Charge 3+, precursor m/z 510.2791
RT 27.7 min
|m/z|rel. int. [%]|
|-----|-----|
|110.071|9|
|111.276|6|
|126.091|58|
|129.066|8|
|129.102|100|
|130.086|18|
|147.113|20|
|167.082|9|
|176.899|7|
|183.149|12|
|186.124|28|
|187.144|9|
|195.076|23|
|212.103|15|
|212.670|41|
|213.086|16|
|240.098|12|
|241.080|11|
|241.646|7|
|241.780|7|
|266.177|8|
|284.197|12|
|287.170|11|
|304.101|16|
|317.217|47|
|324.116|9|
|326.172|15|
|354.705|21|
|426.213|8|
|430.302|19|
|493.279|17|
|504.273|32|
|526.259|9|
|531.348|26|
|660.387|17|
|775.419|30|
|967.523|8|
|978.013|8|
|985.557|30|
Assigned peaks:
| m/z | ion |
|---|---|
| 126.09 | immonium K(ac)-17 |
| 129.10 | y1-18 |
| 130.09 | y1-17 |
| 147.11 | y1 |
| 240.10 | b2-18 |
| 241.08 | b2-17 |
| 266.18 | y4^2+ |
| 287.17 | int. TGK |
| 317.22 | y2 |
| 326.17 | int. PLD |
| 426.21 | b8-18^2+ |
| 430.30 | y3 |
| 493.28 | y8^2+ |
| 504.27 | prec-18^3+ |
| 526.26 | b5-18 |
| 531.35 | y4 |
| 660.39 | y5 |
| 775.42 | y6 |
| 985.56 | y8 |
Candidate peptides:
  QETGKPLDETLK(+42.01)K [0.99]
Chemical formula: C66H113N17O24 | Matched intensity: 64% | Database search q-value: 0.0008 | Protein's organism: Homo sapiens

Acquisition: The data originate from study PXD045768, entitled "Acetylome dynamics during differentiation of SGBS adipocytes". Sampled organism(s): Homo sapiens. enzyme=trypsin. Recorded on Q Exactive HF.